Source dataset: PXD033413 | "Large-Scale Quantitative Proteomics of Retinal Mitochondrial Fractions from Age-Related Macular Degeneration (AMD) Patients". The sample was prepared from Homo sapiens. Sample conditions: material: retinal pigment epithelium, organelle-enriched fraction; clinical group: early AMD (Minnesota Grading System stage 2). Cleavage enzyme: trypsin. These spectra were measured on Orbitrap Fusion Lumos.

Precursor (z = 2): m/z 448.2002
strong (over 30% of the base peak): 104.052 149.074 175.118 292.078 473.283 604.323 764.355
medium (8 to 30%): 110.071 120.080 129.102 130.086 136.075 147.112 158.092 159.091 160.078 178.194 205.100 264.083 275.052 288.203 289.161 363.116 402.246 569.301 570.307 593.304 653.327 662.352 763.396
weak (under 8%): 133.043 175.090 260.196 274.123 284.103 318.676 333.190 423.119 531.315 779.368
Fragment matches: 175.118 [y1 +R], 289.161 [y3 +GG], 402.246 [y4 +L], 473.283 [y5 +A], 604.323 [y6 +M], 764.355 [y7 +C(+57.02)], 292.078 [b2 +MC(+57.02)], 423.119 [b3 +M], 158.092 [y1-17], 264.083 [a2], 363.116 [int C(+57.02)MA], 104.052 [immonium M], 133.043 [immonium C(cam)]
Putative peptide: MC(+57.02)MALGGR
Reliability: 99%
Other candidates: none
PTMs: carbamidomethylation on C2 | Molecular formula: C34H62N12O10S3 | Error: -1.7 ppm | Share of listed intensity explained: 54% | Cleavages seen: 6 of 7 | Source protein: Mitochondrial inner membrane m-AAA protease component paraplegin (SPG7, Q9UQ90) | Residues: 626-633 | Neutral mass: 894.386 Da